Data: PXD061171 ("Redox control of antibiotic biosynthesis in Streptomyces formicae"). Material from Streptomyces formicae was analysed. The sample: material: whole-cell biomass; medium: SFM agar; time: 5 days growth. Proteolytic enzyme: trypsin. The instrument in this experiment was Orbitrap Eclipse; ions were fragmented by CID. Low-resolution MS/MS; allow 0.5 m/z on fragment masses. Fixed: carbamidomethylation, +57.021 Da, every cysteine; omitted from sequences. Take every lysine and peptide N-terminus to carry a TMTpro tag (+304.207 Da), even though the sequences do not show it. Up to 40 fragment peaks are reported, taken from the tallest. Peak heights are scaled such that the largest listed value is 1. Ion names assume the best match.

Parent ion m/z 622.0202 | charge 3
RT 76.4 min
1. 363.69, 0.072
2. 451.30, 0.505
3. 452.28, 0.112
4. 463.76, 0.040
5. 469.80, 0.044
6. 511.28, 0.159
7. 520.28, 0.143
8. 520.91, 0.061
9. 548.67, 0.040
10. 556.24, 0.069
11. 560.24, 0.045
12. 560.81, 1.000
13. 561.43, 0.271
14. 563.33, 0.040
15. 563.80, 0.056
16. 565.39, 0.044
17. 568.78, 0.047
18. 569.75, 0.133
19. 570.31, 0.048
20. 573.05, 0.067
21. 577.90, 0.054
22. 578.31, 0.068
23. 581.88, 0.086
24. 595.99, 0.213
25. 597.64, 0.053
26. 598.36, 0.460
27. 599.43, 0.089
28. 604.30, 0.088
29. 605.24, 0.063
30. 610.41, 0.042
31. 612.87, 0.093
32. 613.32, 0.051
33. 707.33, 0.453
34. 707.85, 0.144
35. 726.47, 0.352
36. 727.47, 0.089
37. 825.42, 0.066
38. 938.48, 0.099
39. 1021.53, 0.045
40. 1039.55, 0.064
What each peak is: 451.30: y1; 598.36: y2; 726.47: y3; 363.69: y3²⁺; 463.76: y5²⁺; 938.48: b7; 469.80: b7²⁺; 569.75: b9²⁺; 707.33: b11²⁺; 560.81: b9-H2O²⁺; 511.28: b8-H2O²⁺ or y6-H2O²⁺; 520.28: y6²⁺ or b8²⁺; 452.28: y1 13C; 599.43: y2 13C; 727.47: y3 13C
Leading candidate: AGGDYGLTVQFK [secure, 99%]
Molecular formula: C73[13C]14H136N16[15N]4O24; Monoisotopic mass: 1863.0387 Da; Error: +0.0 ppm; Intensity explained: 66%; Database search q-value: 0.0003; Source protein: Gram-positive cocci surface proteins LPxTG domain-containing protein (KY5_3228c, A0A291Q9Q1); Taxon: Streptomyces formicae; Residues the ladder does not order: A1-L7, T8-V9